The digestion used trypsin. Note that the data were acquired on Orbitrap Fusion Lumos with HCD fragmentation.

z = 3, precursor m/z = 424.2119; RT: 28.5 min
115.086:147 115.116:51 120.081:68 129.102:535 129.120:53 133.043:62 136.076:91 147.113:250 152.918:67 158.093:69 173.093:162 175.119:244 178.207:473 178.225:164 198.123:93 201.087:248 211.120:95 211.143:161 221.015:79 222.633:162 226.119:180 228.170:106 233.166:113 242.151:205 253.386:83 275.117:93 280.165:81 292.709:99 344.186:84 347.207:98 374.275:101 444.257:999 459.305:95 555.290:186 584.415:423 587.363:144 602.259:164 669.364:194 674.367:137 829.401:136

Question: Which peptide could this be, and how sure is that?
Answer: AELQC[Carbamidomethyl]PQPATR 99%

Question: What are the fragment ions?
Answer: Imm-C(cam) = 133.043 | y1-NH3 = 158.093 | a2 = 173.093 | y1 = 175.119 | b2 = 201.087 | y4 2+ = 222.633 | y3 = 347.207 | y4 = 444.257 | y5-NH3 = 555.290 | b5 = 602.259 | y6 = 669.364 | y7 = 829.401

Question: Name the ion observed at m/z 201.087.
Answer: The identity of the m/z 201.087 peak is b2: the first 2 residues (AE), charge 1+.

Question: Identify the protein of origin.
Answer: Complement C3 (C3, H9EXI6), residues 658 to 668; it is shared, with other genes numbering 1.